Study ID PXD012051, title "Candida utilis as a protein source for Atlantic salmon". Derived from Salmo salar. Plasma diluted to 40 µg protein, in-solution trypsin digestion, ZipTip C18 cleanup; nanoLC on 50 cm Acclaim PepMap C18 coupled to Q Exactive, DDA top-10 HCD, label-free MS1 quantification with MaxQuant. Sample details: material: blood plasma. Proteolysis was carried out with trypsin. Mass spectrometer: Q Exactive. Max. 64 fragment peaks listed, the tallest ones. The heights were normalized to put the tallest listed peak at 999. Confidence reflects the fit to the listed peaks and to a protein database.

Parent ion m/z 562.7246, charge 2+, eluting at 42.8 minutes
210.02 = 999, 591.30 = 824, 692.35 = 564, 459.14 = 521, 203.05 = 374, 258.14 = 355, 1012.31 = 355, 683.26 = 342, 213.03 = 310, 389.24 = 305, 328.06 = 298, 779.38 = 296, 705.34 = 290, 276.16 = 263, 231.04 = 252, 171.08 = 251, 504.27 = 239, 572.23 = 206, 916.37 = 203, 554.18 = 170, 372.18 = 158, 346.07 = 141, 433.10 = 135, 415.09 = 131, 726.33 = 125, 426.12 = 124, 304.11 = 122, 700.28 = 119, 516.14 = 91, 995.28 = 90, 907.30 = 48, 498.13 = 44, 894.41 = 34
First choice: C[Pyro-carbamidomethyl]SDSTSDLEK
Confidence: 75%
Assigned peaks:
a2	203.05
b2-H2O	213.03
b2	231.04
y2-H2O	258.14
y2	276.16
int. DST	304.11
b3-H2O	328.06
b3	346.07
y3	389.24
b4-H2O	415.09
b4	433.10
y4	504.27
b5-H2O	516.14
y5	591.30
y6	692.35
y7	779.38
y8	894.41